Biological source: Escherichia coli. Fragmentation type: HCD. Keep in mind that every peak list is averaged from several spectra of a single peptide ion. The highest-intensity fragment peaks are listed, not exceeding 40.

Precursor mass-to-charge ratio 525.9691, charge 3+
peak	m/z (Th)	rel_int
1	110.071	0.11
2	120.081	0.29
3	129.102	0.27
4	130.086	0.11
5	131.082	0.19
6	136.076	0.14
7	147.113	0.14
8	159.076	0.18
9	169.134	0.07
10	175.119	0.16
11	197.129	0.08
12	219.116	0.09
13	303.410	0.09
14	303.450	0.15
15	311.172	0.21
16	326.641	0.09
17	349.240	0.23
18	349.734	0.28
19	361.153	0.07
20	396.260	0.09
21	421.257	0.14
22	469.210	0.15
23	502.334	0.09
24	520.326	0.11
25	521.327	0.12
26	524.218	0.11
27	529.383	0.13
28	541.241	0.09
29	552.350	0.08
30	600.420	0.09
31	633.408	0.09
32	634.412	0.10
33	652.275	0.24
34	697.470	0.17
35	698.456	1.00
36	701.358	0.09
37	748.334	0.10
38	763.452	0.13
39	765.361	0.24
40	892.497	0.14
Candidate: M(+15.99)VNYQLIPVNLKK [99%]
Matched intensity: 53%
Bond coverage: 7 of 12
Protein's organism: Escherichia coli
Residues whose order the peaks leave open: M1-N3, P8-V9, N10-K12
Assigned peaks:
  147.113 y1 +K
  502.334 y4 +NLK
  698.456 y6 +PV
  349.734 y6++
  361.153 b3 +M(+15.99)VN
  524.218 b4 +Y
  652.275 b5 +Q
  765.361 b6 +L
  129.102 y1-H2O
  130.086 y1-NH3
  701.358 b6-CH4SO
  748.334 b6-NH3
  219.116 a2
  169.134 internal-PV-CO
  197.129 internal-PV
  311.172 internal-PVN
  552.350 internal-PVNLK
  136.076 imm(Y)